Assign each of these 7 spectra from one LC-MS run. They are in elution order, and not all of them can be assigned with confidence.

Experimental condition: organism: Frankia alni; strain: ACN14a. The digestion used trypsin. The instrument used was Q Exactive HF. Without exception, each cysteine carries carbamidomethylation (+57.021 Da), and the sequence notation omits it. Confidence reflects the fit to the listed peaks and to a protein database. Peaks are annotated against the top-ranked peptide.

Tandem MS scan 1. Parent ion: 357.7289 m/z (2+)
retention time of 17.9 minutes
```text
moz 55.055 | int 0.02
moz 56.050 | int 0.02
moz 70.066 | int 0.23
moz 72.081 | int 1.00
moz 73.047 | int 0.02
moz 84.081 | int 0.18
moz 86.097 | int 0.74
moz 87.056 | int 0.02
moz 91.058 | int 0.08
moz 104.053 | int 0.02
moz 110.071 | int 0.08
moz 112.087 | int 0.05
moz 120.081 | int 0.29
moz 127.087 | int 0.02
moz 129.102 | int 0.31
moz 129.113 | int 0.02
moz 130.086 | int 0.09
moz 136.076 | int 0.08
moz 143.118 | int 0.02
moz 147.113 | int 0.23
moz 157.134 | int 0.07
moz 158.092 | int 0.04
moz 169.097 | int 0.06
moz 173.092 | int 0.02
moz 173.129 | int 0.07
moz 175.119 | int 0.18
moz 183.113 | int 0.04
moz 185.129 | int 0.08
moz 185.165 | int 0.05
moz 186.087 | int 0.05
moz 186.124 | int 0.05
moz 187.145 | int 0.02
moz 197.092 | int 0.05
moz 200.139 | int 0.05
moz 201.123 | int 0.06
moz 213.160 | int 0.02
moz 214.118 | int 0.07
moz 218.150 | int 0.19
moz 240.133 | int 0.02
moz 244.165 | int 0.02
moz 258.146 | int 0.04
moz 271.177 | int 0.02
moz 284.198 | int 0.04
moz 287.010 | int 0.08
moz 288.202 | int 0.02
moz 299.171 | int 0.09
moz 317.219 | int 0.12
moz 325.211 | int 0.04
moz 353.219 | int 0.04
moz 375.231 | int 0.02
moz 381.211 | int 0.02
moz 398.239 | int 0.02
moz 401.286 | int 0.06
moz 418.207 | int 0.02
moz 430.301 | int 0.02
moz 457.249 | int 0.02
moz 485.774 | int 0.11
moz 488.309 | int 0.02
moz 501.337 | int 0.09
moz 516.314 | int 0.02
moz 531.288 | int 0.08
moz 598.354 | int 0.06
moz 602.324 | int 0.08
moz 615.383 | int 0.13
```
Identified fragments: 72.081 -> immonium V, 84.081 -> immonium K-NH3, 86.097 -> immonium L/I, 87.056 -> immonium N, 129.102 -> y1-H2O, 130.086 -> y1-NH3, 147.113 -> y1, 157.134 -> internal-AL-CO, 158.092 -> internal-NA-CO, 185.129 -> internal-AL, 185.165 -> internal-LV-CO, 186.087 -> internal-NA, 186.124 -> a2, 197.092 -> b2-NH3, 200.139 -> y2-H2O, 201.123 -> y2-NH3, 213.160 -> internal-LV, 214.118 -> b2, 218.150 -> y2, 284.198 -> internal-ALV, 299.171 -> internal-NAL, 317.219 -> y3, 381.211 -> b4-NH3, 398.239 -> b4, 430.301 -> y4, 501.337 -> y5, 598.354 -> y6-NH3, 615.383 -> y6
Potential peptides:
1. VNALVAK (0.95)
Modifications: none
Error: -0.5 ppm
Explained intensity: 66%
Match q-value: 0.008
Order not fixed by the main ion series: none

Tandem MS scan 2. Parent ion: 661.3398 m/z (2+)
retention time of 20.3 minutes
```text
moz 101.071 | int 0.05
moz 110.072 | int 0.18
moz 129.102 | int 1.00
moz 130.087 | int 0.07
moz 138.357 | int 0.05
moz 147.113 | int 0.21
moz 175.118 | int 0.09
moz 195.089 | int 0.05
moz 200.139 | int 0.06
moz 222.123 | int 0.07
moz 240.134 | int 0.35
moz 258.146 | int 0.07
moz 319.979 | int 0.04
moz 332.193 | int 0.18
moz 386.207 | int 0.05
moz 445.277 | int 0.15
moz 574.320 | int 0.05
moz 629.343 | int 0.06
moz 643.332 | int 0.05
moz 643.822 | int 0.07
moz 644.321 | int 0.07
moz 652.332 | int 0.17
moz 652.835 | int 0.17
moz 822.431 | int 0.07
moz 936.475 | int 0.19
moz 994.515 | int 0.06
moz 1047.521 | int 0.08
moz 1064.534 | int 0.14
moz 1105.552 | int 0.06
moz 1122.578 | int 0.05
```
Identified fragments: no ion series assigned
Potential peptides: unidentified

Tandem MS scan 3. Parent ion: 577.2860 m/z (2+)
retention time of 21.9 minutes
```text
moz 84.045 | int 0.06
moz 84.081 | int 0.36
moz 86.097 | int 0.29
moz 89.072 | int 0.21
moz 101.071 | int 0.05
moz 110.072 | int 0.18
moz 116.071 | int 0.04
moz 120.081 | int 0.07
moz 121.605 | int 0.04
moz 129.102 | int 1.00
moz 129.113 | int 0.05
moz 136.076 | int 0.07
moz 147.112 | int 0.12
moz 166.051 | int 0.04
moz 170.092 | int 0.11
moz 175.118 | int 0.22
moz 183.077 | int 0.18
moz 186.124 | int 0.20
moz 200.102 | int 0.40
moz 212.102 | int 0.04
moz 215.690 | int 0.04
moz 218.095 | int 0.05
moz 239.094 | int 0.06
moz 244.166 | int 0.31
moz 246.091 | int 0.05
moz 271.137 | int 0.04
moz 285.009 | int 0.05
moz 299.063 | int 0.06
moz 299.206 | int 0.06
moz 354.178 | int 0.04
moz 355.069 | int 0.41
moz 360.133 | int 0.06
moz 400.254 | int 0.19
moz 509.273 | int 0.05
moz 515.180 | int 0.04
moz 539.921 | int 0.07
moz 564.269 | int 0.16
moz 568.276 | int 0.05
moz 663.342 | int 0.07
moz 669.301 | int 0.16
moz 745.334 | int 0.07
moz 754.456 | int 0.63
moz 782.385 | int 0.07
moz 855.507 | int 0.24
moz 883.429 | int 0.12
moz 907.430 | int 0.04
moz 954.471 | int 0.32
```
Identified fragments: 84.045 -> immonium Q-NH3, 84.081 -> immonium K-NH3, 86.097 -> immonium L/I, 101.071 -> immonium Q, 129.102 -> y1-H2O, 136.076 -> immonium Y, 147.112 -> y1, 183.077 -> b2-NH3, 200.102 -> b2, 271.137 -> b3, 354.178 -> b4-H2O, 360.133 -> internal-CAQ, 509.273 -> y4, 568.276 -> precursor-H2O^2, 669.301 -> y5, 782.385 -> y6, 883.429 -> y7, 954.471 -> y8
Potential peptides:
1. AQATICAQYK (0.95)
Modifications: only the fixed ones
Error: -2.0 ppm
Explained intensity: 48%
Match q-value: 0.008
Order not fixed by the main ion series: A1-Q2, A7-Y9

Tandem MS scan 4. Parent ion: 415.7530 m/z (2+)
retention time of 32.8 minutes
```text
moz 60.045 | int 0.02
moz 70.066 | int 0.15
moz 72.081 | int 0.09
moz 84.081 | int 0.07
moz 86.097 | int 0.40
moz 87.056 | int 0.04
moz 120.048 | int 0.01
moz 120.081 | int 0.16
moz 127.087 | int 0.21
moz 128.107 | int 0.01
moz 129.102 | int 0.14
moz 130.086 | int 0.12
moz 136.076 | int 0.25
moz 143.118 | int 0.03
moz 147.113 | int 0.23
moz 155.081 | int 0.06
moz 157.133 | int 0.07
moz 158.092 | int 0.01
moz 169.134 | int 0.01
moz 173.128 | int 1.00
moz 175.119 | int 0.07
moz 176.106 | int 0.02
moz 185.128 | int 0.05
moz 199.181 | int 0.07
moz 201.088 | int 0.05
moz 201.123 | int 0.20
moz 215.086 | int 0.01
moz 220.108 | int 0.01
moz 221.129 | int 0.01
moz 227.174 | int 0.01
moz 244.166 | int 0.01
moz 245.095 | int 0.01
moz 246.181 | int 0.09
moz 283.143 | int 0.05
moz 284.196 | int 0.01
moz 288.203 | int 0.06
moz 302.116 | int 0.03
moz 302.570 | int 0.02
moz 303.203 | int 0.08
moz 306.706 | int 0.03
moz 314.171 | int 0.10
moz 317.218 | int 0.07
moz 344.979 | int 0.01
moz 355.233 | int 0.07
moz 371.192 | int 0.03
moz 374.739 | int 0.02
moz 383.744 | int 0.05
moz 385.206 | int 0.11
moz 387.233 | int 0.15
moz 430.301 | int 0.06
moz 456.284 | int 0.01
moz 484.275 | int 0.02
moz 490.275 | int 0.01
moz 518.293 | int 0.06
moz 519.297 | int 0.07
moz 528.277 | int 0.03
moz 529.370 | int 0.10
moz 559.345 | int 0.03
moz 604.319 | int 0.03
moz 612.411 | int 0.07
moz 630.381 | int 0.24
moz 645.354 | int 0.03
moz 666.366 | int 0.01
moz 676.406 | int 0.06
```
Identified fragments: 60.045 -> a1, 72.081 -> immonium V, 84.081 -> immonium K-NH3, 86.097 -> immonium L/I, 129.102 -> y1-H2O, 130.086 -> y1-NH3, 147.113 -> y1, 157.133 -> internal-LA-CO, 173.128 -> a2, 185.128 -> internal-LA, 201.088 -> internal-AE, 201.123 -> b2, 244.166 -> a3, 246.181 -> y2, 284.196 -> internal-IAV, 314.171 -> internal-LAE, 317.218 -> y3, 385.206 -> internal-AEIA, 430.301 -> y4, 559.345 -> y5, 630.381 -> y6
Potential peptides:
1. SLAEIAVK (0.90)
Modifications: none
Error: +0.6 ppm
Explained intensity: 59%
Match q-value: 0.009
Order not fixed by the main ion series: S1-L2

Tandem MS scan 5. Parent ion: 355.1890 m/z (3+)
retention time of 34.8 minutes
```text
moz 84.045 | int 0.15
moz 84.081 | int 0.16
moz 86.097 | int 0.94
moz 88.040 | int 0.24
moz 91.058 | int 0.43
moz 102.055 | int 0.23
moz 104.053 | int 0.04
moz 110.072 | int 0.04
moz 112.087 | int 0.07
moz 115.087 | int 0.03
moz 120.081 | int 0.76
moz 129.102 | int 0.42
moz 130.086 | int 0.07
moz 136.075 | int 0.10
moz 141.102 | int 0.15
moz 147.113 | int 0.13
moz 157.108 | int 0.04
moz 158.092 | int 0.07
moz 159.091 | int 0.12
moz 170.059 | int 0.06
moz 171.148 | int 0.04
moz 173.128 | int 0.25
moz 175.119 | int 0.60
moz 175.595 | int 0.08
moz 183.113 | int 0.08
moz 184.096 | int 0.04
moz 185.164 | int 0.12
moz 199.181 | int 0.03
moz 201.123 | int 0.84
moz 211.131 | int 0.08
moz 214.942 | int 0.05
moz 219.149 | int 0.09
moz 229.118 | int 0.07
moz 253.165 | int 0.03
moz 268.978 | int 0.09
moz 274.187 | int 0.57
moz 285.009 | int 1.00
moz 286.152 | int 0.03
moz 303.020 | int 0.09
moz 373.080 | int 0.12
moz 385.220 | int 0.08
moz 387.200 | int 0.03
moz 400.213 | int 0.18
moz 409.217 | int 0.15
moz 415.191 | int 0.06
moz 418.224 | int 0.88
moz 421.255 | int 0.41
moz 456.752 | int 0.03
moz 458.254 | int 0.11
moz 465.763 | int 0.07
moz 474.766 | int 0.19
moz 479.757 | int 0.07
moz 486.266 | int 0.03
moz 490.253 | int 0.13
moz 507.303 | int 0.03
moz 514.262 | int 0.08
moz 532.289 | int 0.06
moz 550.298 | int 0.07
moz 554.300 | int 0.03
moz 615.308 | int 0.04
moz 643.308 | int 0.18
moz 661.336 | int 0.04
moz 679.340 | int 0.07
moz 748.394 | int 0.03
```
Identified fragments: no ion series assigned
Potential peptides: no peptide assigned

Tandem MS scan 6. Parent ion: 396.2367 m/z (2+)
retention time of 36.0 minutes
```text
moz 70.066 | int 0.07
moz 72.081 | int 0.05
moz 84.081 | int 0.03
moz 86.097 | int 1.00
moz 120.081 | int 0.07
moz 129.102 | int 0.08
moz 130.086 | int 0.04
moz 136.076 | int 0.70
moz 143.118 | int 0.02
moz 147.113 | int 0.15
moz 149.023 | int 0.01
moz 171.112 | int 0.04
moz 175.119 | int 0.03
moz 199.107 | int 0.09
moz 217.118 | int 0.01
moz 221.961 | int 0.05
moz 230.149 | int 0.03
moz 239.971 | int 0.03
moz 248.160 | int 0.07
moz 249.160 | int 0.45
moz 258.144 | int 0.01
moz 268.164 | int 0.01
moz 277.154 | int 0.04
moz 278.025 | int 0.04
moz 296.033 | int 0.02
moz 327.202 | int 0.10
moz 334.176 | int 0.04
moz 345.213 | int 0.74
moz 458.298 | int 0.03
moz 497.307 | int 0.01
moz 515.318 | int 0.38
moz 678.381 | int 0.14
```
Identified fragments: no ion series assigned
Potential peptides: not identified

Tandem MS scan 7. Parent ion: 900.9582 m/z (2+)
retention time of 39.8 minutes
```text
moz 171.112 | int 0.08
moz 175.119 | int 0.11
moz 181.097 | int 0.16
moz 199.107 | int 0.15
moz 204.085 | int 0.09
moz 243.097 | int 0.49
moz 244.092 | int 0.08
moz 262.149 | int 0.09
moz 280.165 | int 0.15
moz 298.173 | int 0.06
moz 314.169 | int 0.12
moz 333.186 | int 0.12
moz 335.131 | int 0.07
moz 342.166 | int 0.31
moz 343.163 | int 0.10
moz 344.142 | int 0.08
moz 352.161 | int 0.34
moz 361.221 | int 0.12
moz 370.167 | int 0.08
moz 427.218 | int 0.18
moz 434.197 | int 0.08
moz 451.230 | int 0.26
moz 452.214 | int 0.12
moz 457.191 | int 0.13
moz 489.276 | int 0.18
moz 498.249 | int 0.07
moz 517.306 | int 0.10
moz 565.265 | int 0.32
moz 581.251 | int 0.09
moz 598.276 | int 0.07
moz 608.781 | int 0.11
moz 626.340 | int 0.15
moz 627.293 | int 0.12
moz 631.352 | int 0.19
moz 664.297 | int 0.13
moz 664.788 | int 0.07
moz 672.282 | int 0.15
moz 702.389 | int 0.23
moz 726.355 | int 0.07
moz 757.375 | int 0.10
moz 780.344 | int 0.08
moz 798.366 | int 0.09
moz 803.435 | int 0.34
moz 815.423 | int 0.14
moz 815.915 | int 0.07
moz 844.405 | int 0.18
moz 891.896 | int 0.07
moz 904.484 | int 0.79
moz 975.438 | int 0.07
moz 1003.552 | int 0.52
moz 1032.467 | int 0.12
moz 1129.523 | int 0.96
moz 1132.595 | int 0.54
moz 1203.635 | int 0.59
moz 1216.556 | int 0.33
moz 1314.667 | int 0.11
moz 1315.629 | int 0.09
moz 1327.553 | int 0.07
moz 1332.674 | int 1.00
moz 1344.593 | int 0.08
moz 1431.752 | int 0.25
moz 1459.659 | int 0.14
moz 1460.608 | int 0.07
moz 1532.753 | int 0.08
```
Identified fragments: no ion series assigned
Potential peptides: unknown